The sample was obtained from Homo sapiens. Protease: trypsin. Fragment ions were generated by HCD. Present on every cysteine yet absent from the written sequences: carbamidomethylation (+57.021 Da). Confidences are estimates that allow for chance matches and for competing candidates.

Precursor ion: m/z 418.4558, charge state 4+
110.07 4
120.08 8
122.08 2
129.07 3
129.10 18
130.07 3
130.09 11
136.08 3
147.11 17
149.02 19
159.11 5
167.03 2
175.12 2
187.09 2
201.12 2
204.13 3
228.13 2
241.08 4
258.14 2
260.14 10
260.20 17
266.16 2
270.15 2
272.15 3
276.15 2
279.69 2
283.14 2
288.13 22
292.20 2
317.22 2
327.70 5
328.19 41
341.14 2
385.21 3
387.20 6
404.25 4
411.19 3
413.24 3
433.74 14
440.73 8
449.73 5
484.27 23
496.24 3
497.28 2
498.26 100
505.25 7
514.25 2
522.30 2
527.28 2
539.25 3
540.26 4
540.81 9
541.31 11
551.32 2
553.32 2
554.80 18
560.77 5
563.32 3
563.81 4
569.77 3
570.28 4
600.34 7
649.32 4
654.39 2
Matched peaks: [(147.11, "y1"), (276.15, "y2"), (404.25, "y3"), (541.31, "y4"), (654.39, "y5"), (327.70, "y5^2"), (385.21, "y6^2"), (449.73, "y7^2"), (514.25, "y8^2"), (288.13, "b2"), (387.20, "b3"), (129.10, "y1-H2O"), (130.09, "y1-NH3"), (258.14, "y2-H2O"), (440.73, "y7-H2O^2"), (505.25, "y8-H2O^2"), (569.77, "y9-H2O^2"), (260.14, "a2"), (110.07, "immonium H")]
Match: TWVQEEEDIHKEK 99%
PTMs: none
Molecular formula: C73H111N19O26
Precursor mass error: -0.4 ppm
Bond coverage: 10 of 12
Protein match: Outer kinetochore KNL1 complex subunit KNL1 (KNL1, Q8NG31)
Order taken from the database: T1-W2, Q4-E5